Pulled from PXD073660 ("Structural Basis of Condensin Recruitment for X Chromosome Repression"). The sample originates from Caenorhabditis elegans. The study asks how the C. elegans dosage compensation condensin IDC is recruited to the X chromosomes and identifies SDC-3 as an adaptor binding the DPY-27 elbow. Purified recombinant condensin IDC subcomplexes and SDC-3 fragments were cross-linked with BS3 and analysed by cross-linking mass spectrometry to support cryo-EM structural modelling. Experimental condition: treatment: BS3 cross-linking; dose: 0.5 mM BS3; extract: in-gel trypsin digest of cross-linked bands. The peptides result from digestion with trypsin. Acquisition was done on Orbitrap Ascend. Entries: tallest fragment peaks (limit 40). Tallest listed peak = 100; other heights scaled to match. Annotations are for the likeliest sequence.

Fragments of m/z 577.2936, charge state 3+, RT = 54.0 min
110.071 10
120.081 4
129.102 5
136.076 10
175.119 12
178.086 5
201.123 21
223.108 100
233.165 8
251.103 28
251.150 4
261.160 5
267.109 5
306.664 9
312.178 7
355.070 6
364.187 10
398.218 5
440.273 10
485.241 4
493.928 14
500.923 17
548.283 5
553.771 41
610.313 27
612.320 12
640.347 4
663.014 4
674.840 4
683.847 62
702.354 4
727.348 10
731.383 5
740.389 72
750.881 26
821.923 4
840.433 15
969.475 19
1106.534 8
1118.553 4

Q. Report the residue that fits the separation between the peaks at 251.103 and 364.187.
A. The distance between the peaks is 113.084, which fits the residue mass of leucine or isoleucine (L/I), 113.084.

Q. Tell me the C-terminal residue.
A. R, arginine.

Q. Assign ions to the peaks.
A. 110.071 = imm H | 120.081 = imm F | 136.076 = imm Y | 175.119 = y1 | 223.108 = a2 | 233.165 = internal-IF-CO | 251.103 = b2 | 251.150 = internal-LH | 261.160 = internal-IF | 267.109 = internal-HE | 306.664 = y5²⁺ | 312.178 = y2 | 364.187 = b3 | 398.218 = internal-FLH | 440.273 = y3 | 485.241 = y8²⁺ | 493.928 = y12³⁺ | 548.283 = y13³⁺ | 553.771 = y9²⁺ | 610.313 = y10²⁺ | 612.320 = y5 | 674.840 = y11-H2O²⁺ | 683.847 = y11²⁺ | 727.348 = y6 | 731.383 = y12-H2O²⁺ | 740.389 = y12²⁺ | 821.923 = y13²⁺ | 840.433 = y7 | 969.475 = y8 | 1106.534 = y9 | 1118.553 = b9

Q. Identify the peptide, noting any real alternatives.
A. SYIFLHELDGDKHR, 99%